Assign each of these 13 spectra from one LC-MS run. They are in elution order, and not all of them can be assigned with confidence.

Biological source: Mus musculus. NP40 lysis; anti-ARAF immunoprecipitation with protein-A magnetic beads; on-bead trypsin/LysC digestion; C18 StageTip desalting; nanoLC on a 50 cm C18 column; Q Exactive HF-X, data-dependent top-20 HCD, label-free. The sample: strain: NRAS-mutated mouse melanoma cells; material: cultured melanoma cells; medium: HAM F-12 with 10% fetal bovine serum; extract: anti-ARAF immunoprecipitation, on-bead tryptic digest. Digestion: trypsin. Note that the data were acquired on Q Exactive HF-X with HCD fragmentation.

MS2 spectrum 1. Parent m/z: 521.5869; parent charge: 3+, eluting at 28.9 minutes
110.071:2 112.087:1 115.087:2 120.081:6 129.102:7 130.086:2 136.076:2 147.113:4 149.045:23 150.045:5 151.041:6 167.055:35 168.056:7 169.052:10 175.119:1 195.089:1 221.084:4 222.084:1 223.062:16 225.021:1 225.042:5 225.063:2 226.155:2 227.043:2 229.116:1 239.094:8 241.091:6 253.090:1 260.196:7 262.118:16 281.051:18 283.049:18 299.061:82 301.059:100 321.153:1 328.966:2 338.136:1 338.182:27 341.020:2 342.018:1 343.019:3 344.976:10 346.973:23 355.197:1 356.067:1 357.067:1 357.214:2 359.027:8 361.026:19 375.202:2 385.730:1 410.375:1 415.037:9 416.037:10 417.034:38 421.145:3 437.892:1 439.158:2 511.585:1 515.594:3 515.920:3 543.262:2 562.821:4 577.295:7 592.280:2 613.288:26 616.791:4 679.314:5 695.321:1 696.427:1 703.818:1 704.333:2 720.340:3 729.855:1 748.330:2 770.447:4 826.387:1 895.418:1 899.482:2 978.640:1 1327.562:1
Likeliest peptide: SSRFSGGFGARDYR
Probability correct: 90%
Could also be: none found
Ion assignments:
112.087  imm. R-NH3
120.081  imm. F
136.076  imm. Y
175.119  y1
321.153  y2-NH3
338.182  y2
543.262  y10^2+
592.280  y4-NH3
613.288  b12^2+
616.791  y11^2+
679.314  b7
720.340  y6-NH3
826.387  b8

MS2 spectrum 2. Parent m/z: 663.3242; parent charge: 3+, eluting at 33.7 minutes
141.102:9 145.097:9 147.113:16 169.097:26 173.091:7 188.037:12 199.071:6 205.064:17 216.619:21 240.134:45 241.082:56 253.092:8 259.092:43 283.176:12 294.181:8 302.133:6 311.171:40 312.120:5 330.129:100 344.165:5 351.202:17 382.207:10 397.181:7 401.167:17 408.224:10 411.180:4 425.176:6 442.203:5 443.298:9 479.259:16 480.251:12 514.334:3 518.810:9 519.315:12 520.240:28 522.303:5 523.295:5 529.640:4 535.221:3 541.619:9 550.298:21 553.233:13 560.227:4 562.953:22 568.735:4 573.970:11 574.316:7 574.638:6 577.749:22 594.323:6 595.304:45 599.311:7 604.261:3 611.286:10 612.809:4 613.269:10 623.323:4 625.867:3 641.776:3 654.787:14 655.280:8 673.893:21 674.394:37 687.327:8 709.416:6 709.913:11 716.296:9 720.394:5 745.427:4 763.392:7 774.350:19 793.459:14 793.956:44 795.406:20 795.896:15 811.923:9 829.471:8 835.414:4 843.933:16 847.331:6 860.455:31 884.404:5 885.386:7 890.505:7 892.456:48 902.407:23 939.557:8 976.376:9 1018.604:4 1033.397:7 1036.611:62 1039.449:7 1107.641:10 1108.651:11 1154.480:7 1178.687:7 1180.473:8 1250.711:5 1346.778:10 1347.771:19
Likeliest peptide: GM(+15.99)PPPLRGGPGGPGGPGGPM(+15.99)GR
Probability correct: 60%
Could also be: anything else [40%]
Ion assignments:
205.064  b2
344.165  y7^2+
562.953  y19^3+
595.304  y20^3+
687.327  y7
795.406  y18^2+
835.414  y19-NH3^2+
843.933  y19^2+
860.455  y20-CH4SO^2+
892.456  y20^2+

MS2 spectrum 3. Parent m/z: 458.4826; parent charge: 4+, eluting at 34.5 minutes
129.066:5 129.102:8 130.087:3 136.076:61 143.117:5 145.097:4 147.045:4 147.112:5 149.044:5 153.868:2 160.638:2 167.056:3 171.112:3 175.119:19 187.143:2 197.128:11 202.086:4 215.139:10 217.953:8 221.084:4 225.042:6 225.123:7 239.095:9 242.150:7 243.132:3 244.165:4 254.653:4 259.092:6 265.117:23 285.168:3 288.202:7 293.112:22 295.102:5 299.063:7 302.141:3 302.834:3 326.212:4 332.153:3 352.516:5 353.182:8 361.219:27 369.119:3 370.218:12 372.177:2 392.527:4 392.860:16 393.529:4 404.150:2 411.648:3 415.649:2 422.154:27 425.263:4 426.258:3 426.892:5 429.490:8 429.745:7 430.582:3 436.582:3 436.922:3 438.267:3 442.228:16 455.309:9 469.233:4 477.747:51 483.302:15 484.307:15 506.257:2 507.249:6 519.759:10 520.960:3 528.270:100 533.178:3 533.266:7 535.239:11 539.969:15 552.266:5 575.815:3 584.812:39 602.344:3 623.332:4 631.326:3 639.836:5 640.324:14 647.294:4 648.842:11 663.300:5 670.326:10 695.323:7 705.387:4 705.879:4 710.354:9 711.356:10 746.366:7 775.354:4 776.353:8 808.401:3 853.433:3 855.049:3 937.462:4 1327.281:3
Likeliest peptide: YEELQITAGRHGDSVR
Probability correct: 99%
Could also be: none found
Ion assignments:
129.066  internal-AG
136.076  imm. Y
175.119  y1
187.143  internal-IT-CO
197.128  internal-IT-H2O
215.139  internal-IT
225.123  internal-EL-H2O
242.150  internal-LQ
243.132  internal-EL
259.092  internal-EE
265.117  a2
285.168  internal-AGR
293.112  b2
352.516  y10^3+
361.219  y3
372.177  internal-EEL
404.150  b3-H2O
422.154  b3
442.228  y8^2+
469.233  y9-NH3^2+
477.747  y9^2+
519.759  y10-NH3^2+
528.270  y10^2+
533.266  y5
535.239  b4
584.812  y11^2+
639.836  y12-H2O^2+
640.324  y12-NH3^2+
648.842  y12^2+
663.300  b5
670.326  y6
705.387  y13^2+
937.462  y9-NH3

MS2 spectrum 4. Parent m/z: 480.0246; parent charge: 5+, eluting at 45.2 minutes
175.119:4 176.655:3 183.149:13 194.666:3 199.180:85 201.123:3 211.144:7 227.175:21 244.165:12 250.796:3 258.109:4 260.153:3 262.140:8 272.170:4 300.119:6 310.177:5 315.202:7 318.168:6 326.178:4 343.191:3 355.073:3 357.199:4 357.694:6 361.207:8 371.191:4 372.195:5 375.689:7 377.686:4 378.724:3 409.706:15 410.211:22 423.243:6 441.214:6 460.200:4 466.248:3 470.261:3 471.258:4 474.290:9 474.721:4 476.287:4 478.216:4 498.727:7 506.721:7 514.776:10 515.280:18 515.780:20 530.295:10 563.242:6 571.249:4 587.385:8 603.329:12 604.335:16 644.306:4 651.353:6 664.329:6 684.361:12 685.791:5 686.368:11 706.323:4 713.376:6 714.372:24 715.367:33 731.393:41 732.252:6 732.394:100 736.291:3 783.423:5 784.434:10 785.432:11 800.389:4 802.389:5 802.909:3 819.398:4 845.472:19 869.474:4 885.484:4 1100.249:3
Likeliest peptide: RRGHNEMDEPM(+15.99)FTQPLMYK
Probability correct: 70%
Could also be: RRGHNEM(+15.99)DEPMFTQPLMYK [15%]
Positional isomers that this scan does not fully resolve.
Ion assignments (best match):
250.796  b6^3+
310.177  y2
326.178  y5^2+
375.689  b6^2+
441.214  y3
498.727  b8^2+
563.242  b9^2+
603.329  b5-H2O
651.353  y5

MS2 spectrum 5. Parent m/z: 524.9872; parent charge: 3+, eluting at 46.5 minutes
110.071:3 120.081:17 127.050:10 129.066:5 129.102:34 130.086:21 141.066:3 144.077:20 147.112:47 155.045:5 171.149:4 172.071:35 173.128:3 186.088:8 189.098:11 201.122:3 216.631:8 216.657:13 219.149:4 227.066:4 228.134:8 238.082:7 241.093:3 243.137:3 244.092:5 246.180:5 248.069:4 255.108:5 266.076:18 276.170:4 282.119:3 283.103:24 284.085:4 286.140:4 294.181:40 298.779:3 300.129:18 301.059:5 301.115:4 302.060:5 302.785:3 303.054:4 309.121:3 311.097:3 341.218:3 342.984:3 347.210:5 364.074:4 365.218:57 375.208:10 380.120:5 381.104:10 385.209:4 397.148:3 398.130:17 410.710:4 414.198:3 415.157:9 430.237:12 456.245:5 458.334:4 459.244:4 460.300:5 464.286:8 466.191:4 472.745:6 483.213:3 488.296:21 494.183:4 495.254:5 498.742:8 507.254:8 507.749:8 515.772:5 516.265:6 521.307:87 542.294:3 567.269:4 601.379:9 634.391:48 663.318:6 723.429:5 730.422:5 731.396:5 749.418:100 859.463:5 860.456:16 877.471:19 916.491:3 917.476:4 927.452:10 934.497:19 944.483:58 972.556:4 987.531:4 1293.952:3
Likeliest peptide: RAFLIEEQKIVVK
Probability correct: 90%
Could also be: none found
Ion assignments:
120.081  imm. F
129.102  y1-H2O
130.086  y1-NH3
147.112  y1
173.128  y3^2+
246.180  y2
375.208  b3
430.237  b7^2+
458.334  y4
460.300  a4
488.296  b4
601.379  b5
730.422  b6
859.463  b7
972.556  y8
987.531  b8
Probably mixed in: NGQDLGVAFK [z=2] - b2 172.071, y2 294.181, b3 300.129, y3 365.218, b4 415.157, y4 464.286, y5 521.307, y6 634.391, y7 749.418, y8 877.471, y9 934.497

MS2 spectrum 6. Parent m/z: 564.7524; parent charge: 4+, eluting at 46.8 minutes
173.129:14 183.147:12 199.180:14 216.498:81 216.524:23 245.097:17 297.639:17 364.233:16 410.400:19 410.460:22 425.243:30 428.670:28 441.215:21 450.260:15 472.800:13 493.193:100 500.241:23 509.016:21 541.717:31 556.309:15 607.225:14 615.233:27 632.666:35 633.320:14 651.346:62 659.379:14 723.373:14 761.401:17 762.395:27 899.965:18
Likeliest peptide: RGHNEM(+15.99)DEPM(+15.99)FTQPLMYK
Probability correct: 90%
Could also be: none found
Ion assignments:
245.097  internal-PM(+15.99)
297.639  b5^2+
428.670  b7^2+
441.215  y3
493.193  b8^2+
541.717  b9^2+
615.233  b10^2+
651.346  y5

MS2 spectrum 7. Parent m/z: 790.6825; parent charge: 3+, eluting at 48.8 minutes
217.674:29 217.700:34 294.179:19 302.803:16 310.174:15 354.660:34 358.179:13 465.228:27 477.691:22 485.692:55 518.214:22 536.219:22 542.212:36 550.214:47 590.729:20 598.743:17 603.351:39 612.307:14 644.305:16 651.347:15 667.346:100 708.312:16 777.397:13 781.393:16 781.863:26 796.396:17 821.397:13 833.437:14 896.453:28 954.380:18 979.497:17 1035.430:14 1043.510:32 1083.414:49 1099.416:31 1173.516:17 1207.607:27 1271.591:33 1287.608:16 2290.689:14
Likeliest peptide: RNGHNEMDEPM(+15.99)FTQPLM(+15.99)YK
Probability correct: 90%
Could also be: none found
Ion assignments:
310.174  y2
354.660  b6^2+
358.179  internal-PLM(+15.99)
465.228  b4
477.691  b8^2+
542.212  b9^2+
590.729  b10^2+
612.307  y10-CH4SO^2+
644.305  y10^2+
667.346  y5
708.312  b6
896.453  y7
954.380  b8
1043.510  y8
1083.414  b9
1173.516  y9-NH3
1287.608  y10

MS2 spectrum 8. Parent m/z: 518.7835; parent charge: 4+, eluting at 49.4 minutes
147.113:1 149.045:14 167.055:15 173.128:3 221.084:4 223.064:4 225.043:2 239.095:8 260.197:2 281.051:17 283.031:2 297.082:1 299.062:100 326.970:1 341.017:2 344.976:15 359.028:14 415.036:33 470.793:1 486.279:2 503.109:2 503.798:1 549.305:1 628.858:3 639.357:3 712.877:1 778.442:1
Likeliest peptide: GRLNRLPAAGVGDM(+15.99)VMATVK
Probability correct: 90%
Could also be: none found
Ion assignments:
147.113  y1
503.798  b10^2+
549.305  y5
639.357  b13^2+
712.877  b14^2+

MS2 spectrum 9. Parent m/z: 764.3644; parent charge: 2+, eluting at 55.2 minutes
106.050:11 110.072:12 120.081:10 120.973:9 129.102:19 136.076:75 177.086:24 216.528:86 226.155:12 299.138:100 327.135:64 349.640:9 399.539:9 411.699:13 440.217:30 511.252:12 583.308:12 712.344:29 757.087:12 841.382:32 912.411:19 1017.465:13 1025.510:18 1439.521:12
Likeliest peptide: YYLAPKIEDEEAS
Probability correct: 90%
Could also be: none found
Ion assignments:
106.050  y1
136.076  imm. Y
177.086  y2
226.155  internal-PK
299.138  a2
327.135  b2
440.217  b3
511.252  b4
583.308  internal-PKIED
712.344  internal-PKIEDE
1017.465  y9

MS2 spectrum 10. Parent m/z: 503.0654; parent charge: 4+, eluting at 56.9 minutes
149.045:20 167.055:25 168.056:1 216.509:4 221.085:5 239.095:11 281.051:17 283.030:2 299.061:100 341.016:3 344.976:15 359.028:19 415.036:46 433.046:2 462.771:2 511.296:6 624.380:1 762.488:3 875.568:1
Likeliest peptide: LGKVPPAVIIPPAAPLSGRR
Probability correct: 60%
Could also be: anything else [40%]
Ion assignments:
462.771  y9^2+
511.296  y10^2+
624.380  y12^2+
762.488  b8
875.568  b9

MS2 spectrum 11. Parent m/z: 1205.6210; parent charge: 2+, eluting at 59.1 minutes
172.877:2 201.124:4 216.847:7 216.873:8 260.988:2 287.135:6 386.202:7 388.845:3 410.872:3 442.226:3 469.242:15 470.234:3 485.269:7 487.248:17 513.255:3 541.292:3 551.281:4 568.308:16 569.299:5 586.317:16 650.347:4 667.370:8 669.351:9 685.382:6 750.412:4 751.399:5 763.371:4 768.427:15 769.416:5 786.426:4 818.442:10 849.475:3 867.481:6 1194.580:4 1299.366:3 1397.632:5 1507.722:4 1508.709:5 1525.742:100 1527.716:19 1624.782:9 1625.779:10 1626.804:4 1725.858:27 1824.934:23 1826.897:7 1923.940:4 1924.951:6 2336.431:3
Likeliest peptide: TVTNAVVTVPAYFNDSQRQATK
Probability correct: 90%
Could also be: none found
Ion assignments:
201.124  b2
287.135  internal-TNA
386.202  internal-VTNA
469.242  b5-H2O
470.234  b5-NH3
487.248  b5
568.308  b6-H2O
569.299  b6-NH3
586.317  b6
667.370  b7-H2O
685.382  b7
763.371  y13^2+
768.427  b8-H2O
769.416  b8-NH3
786.426  b8
818.442  y7
867.481  b9-H2O
1194.580  y10
1507.722  y13-H2O
1508.709  y13-NH3
1525.742  y13
1624.782  y14
1625.779  y14 isotope
1725.858  y15
1824.934  y16

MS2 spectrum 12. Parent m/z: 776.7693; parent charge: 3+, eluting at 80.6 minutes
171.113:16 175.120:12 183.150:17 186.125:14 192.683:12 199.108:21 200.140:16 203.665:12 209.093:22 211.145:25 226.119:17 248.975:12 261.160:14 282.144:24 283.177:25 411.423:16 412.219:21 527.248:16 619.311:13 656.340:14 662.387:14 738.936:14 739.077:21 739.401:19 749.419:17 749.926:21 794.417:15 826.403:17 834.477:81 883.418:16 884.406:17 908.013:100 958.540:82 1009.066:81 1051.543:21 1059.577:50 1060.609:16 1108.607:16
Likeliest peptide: LPTTTFIGGPENTLSLREIIR
Probability correct: 90%
Could also be: none found
Ion assignments:
171.113  internal-IG
175.120  y1
183.150  a2
199.108  internal-PT
211.145  b2
261.160  internal-FI
739.077  y20^3+
749.419  y13^2+
749.926  y13^2+ isotope
834.477  y15^2+
908.013  y16^2+
958.540  y17^2+
1009.066  y18^2+
1059.577  y19^2+

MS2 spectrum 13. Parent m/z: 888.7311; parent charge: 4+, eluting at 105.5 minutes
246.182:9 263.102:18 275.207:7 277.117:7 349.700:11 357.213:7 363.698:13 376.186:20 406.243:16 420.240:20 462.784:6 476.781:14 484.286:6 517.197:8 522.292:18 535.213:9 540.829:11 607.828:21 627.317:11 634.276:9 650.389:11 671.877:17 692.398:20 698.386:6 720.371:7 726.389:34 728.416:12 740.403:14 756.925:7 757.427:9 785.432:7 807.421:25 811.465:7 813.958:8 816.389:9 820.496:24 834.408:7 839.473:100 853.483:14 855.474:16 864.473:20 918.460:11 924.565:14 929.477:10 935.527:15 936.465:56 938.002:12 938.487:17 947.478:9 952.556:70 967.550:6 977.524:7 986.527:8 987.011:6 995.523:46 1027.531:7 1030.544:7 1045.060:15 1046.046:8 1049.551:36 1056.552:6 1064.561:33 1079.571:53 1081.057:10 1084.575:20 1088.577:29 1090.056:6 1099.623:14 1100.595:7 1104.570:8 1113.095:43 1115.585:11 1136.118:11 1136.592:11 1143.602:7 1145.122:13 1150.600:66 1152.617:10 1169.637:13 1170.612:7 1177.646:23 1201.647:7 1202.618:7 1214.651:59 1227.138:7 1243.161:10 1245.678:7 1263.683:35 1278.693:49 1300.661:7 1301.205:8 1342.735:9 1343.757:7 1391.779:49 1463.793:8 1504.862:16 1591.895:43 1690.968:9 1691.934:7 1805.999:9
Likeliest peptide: unknown